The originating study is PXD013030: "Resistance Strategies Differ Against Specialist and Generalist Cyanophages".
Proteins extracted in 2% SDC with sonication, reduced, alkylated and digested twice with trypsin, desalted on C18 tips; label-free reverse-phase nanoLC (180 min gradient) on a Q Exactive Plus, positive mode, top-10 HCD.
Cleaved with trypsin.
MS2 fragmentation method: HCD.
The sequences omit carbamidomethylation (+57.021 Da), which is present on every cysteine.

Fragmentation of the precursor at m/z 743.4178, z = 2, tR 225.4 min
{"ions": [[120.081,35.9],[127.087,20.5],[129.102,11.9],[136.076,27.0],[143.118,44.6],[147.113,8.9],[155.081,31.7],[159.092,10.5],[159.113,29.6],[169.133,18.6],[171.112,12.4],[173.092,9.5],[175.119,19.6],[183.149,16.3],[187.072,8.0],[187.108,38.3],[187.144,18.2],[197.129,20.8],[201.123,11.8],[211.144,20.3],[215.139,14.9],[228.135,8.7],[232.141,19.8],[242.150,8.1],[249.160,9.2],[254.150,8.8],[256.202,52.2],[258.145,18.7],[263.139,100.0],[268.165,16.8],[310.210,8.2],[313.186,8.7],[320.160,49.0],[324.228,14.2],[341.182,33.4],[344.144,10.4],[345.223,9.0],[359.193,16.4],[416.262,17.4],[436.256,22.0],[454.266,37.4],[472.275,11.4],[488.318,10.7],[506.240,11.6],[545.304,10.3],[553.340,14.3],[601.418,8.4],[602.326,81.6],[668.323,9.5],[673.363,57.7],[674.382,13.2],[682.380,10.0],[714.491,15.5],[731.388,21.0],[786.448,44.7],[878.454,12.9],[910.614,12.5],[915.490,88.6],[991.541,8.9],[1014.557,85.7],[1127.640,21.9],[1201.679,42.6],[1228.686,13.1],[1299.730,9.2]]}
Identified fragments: 175.12 is y1+ | 232.14 is y2+ | 345.22 is y3+ | 416.26 is y4+ | 545.30 is y5+ | 602.33 is y6+ | 673.36 is y7+ | 786.45 is y8+ | 915.49 is y9+ | 1014.56 is y10+ | 1127.64 is y11+ | 1228.69 is y12+ | 1299.73 is y13+ | 187.11 is b2+ | 258.15 is b3+ | 359.19 is b4+ | 472.28 is b5+ | 341.18 is b4-H2O+ | 454.27 is b5-H2O+ | 553.34 is b6-H2O+ | 682.38 is b7-H2O+ | 159.11 is a2+ | 143.12 is internal-VA-CO | 155.08 is internal-AT-H2O | 171.11 is internal-VA | 173.09 is internal-AT | 187.07 is internal-GE | 187.14 is internal-TL-CO | 197.13 is internal-TL-H2O | 215.14 is internal-TL | 242.15 is internal-LAG
Interpretation: SVATLVELAGEALGR
P(correct): 99%
PTMs: none
Chemical formula: C64H112N18O22
Calculated monoisotopic mass: 1484.8199 Da
Precursor mass error: +0.8 ppm
Cleavages seen: 13 of 14
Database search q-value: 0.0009
Precursor neutral mass: 1484.821 Da
Specificity: one end was not made by the enzyme
Order not fixed by the main ion series: S1-V2